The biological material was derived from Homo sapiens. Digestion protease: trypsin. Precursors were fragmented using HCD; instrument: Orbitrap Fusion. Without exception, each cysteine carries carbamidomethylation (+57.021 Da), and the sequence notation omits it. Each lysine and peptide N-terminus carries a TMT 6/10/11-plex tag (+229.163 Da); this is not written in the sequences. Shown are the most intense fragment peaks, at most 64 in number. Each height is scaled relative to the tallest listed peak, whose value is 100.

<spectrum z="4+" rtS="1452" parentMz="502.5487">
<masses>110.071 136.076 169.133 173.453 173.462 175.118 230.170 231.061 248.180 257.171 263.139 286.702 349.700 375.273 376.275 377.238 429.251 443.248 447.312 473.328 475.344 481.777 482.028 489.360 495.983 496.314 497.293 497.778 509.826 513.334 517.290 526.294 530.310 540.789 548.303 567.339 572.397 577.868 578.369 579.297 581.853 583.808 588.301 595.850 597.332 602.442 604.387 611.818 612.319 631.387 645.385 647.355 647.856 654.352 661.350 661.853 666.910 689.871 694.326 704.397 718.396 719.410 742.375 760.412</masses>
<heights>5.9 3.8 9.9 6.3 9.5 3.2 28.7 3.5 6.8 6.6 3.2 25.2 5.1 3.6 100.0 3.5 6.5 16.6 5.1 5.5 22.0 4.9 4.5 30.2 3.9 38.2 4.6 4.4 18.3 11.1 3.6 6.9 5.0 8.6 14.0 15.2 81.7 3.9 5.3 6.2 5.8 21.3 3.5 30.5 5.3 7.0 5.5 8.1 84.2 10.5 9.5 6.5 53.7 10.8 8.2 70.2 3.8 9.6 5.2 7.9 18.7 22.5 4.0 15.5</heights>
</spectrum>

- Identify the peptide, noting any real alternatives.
  FSDDKDGVLPVK
ID confidence: firm

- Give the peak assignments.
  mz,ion
376.275,y1+
612.319,b7++
572.397,y3+
661.853,b8++
230.170,whole tag
286.702,y3++
475.344,y2+
583.808,b6++
718.396,b9++
526.294,b5++
579.297,b3+
694.326,b4+
530.310,int(KDG)
517.290,b5-H2O++
377.238,b1+
231.061,int(DD)

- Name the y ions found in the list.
  y1, y2 and y3.

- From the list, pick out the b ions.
  b1, b3, b4, b5, b6, b7, b8 and b9.

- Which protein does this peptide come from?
  Rab3 GTPase-activating protein non-catalytic subunit (RAB3GAP2, Q9H2M9), residues 700 to 711.

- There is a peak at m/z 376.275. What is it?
  It is y1+ at m/z 376.275: the last residue (K), charge 1+.